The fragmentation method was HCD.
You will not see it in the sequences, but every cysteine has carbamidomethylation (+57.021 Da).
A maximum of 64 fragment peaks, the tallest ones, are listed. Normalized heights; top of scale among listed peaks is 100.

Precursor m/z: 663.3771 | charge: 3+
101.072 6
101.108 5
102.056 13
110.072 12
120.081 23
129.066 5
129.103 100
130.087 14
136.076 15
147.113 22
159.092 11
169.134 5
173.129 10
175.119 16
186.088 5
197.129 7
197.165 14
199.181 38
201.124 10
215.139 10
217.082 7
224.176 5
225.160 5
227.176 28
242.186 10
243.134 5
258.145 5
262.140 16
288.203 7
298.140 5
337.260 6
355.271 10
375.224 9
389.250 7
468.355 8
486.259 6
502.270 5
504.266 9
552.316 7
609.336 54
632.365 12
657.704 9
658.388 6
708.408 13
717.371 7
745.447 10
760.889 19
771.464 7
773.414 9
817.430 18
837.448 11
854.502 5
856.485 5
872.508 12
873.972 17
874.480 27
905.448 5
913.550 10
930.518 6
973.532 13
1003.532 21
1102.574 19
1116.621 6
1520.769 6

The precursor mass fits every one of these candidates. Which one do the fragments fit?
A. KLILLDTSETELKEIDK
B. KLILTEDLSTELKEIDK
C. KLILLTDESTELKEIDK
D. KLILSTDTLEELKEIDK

Option D. Matches (b and y ions) = 15 for A, 15 for B, 15 for C and 21 for D.

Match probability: 99%
Labelled peaks: y1-H2O (129.10), y10++ (609.34), int. LI-CO (199.18), int. LI (227.18), y15++ 13C (874.48), y1 (147.11), y8 (1003.53), y13++ (760.89), y14++ (817.43), y15++ (873.97), y2 (262.14), y1-NH3 (130.09), immonium E (102.06), b8 (872.51), y5 (632.37), y6 (745.45), int. LS (201.12), b2 (242.19), b3 (355.27), int. TL (215.14), int. LS-CO (173.13), y4 (504.27), p-NH3+++ (657.70), y3 (375.22), b4 (468.36), y12++ (717.37), b7 (771.46), int. TD (217.08), int. TL-H2O (197.13), y13 (1520.77), y4-H2O (486.26), y16++ (930.52), b3-H2O (337.26), y9 (1116.62), y8++ (502.27), int. LE (243.13), int. KE (258.15), b8-H2O (854.50), b3-H2O++ (169.13), b2-H2O (224.18), b2-NH3 (225.16), a1 (101.11), y7-H2O (856.49)